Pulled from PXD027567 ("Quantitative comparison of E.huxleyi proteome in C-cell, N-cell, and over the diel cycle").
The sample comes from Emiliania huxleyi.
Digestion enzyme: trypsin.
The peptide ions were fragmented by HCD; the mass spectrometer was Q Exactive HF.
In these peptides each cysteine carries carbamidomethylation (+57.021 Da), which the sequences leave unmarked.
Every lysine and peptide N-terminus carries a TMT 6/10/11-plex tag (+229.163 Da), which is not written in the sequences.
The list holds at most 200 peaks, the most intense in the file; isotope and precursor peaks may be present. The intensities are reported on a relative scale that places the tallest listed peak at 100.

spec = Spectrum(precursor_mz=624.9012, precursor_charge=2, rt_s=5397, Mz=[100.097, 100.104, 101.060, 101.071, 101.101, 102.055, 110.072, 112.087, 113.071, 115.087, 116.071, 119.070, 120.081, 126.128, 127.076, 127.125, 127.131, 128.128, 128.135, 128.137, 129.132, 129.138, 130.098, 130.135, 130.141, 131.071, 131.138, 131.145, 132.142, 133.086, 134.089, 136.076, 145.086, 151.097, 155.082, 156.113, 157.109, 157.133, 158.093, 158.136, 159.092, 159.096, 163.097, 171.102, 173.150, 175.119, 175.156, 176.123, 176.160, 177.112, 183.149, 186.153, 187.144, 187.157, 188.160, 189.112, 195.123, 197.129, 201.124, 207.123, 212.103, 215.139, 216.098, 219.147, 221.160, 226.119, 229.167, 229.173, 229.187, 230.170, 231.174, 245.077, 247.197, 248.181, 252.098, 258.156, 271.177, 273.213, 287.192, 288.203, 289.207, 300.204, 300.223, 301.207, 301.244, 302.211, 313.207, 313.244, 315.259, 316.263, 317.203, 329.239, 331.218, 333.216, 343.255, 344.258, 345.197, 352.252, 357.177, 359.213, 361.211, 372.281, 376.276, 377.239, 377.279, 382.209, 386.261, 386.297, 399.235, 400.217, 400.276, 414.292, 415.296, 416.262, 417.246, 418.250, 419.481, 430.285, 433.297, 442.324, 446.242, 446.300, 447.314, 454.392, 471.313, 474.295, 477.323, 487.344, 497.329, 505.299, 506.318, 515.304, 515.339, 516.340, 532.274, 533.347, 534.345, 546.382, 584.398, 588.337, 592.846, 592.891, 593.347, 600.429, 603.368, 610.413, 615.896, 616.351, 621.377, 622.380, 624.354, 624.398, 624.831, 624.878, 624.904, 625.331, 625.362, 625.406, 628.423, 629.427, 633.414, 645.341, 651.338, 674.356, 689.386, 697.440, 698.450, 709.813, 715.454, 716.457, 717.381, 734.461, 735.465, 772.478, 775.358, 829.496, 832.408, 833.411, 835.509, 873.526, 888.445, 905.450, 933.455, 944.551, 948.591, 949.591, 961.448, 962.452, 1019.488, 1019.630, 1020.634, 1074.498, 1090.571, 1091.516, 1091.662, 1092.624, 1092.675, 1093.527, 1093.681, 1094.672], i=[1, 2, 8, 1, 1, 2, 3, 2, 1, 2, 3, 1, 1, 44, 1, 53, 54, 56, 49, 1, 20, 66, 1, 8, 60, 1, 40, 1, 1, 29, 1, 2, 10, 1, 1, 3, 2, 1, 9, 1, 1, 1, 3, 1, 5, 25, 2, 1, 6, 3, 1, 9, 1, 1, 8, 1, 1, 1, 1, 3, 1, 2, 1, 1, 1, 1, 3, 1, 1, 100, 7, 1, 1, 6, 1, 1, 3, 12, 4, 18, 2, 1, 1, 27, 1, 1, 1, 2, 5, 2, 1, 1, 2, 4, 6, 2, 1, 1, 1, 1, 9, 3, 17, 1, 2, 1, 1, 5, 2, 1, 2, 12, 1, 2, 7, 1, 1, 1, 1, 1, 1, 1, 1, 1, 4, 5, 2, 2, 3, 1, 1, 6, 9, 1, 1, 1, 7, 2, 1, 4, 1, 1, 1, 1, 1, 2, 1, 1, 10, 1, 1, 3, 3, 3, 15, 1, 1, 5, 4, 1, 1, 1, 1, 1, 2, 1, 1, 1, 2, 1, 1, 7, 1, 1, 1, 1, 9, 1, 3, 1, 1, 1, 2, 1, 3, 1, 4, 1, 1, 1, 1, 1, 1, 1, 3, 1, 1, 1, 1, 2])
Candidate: ALTLSGTK, 0.99
Modifications: only the fixed ones
Calculated monoisotopic mass: 1247.7855 Da
Error: +1.9 ppm
Backbone bonds with an ion: 7 of 7
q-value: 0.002
Peptide ends: one end was not made by the enzyme
Stretches of unproven order: none
Peak assignments:
reporter: 126.128
reporter: 127.125
reporter: 127.131
reporter: 128.128
reporter: 128.135
reporter: 128.137
reporter: 129.132
reporter: 129.138
reporter: 130.135
reporter: 130.141
reporter: 131.138
reporter: 131.145
reporter iso1: 132.142
whole tag: 230.170
whole tag iso1: 231.174
a(1): 273.213
b(1): 301.207
b(1) iso1: 302.211
y(1): 376.276
y(1) iso1: 377.279
a(2): 386.297
b(2): 414.292
b(2) iso1: 415.296
y(2): 477.323
a(3): 487.344
b(3)-H2O: 497.329
b(3): 515.339
b(3) iso1: 516.340
y(3): 534.345
a(4): 600.429
y(4)-H2O: 603.368
b(4)-H2O: 610.413
p-H2O 2+: 615.896
y(4): 621.377
y(4) iso1: 622.380
p 2+: 624.904
p 2+ iso1: 625.406
b(4): 628.423
b(4) iso1: 629.427
b(5)-H2O: 697.440
b(5): 715.454
b(5) iso1: 716.457
y(5): 734.461
y(5) iso1: 735.465
b(6): 772.478
y(6): 835.509
b(7): 873.526
y(7): 948.591
y(7) iso1: 949.591